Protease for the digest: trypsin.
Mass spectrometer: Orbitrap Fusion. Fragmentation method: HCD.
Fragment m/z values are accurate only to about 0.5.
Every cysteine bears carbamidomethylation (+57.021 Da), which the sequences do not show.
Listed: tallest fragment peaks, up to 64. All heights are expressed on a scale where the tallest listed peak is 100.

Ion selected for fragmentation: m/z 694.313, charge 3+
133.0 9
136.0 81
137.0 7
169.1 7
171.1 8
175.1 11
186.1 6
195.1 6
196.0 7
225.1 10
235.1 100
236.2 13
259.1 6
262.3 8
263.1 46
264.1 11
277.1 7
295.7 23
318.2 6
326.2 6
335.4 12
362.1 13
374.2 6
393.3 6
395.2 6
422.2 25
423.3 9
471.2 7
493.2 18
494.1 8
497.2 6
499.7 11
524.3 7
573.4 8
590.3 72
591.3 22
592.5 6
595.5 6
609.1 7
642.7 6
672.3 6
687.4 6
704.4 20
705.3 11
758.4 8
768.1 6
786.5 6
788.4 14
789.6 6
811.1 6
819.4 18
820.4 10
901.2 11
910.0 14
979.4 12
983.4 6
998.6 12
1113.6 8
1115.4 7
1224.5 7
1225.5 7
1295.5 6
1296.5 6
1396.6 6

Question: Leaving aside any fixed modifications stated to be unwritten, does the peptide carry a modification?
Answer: Modifications to report: none.

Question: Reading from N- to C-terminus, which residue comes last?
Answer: Arginine (R).

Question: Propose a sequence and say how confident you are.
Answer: YVVVSHTAGSTCDNPASCR [high]

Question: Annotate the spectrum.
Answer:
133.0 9 ?
136.0 81 imm. Y
137.0 7 ?
169.1 7 ?
171.1 8 ?
175.1 11 y1+
186.1 6 ?
195.1 6 ?
196.0 7 ?
225.1 10 ?
235.1 100 a2+
236.2 13 ?
259.1 6 ?
262.3 8 ?
263.1 46 b2+
264.1 11 ?
277.1 7 ?
295.7 23 y5++
318.2 6 y2-NH3+
326.2 6 ?
335.4 12 y2+
362.1 13 b3+
374.2 6 ?
393.3 6 ?
395.2 6 ?
422.2 25 y3+
423.3 9 y3+ M+1
471.2 7 ?
493.2 18 y4+
494.1 8 y4+ M+1
497.2 6 ?
499.7 11 ?
524.3 7 ?
573.4 8 ?
590.3 72 y5+
591.3 22 y5+ M+1
592.5 6 ?
595.5 6 ?
609.1 7 ?
642.7 6 ?
672.3 6 ?
687.4 6 y6-NH3+
704.4 20 y6+
705.3 11 y6+ M+1
758.4 8 ?
768.1 6 ?
786.5 6 b7+
788.4 14 ?
789.6 6 ?
811.1 6 y15++
819.4 18 y7+
820.4 10 y7+ M+1
901.2 11 ?
910.0 14 y17++
979.4 12 y8+
983.4 6 ?
998.6 12 ?
1113.6 8 ?
1115.4 7 ?
1224.5 7 y11+
1225.5 7 ?
1295.5 6 y12+
1296.5 6 y12+ M+1
1396.6 6 y13+